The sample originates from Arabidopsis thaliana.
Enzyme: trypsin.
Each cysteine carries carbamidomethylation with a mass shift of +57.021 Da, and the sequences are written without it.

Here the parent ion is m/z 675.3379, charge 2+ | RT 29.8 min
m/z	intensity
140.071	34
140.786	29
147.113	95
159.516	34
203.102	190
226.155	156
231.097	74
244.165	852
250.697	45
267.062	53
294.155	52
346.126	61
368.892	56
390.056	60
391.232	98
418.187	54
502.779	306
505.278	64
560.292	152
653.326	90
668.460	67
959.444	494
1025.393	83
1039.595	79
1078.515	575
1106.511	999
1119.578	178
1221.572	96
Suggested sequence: TEDTLRENFPK (confidence 0.99)
Mods: none | Elemental formula: C58H92N16O21 | Theoretical neutral mass: 1348.6623 Da | Error: -0.8 ppm | Share of listed intensity explained: 84% | Cleavages seen: 6 of 10 | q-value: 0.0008 | Measured neutral mass: 1348.661 Da | Residues the ladder does not order: T1-E2, T4-E7
Explained peaks:
147.113: y_1
244.165: y_2
391.232: y_3
505.278: y_4
502.779: y_8^2
1119.578: y_9
560.292: y_9^2
231.097: b_2
346.126: b_3
959.444: b_8
1106.511: b_9
226.155: y_2-H2O
203.102: a_2
1078.515: a_9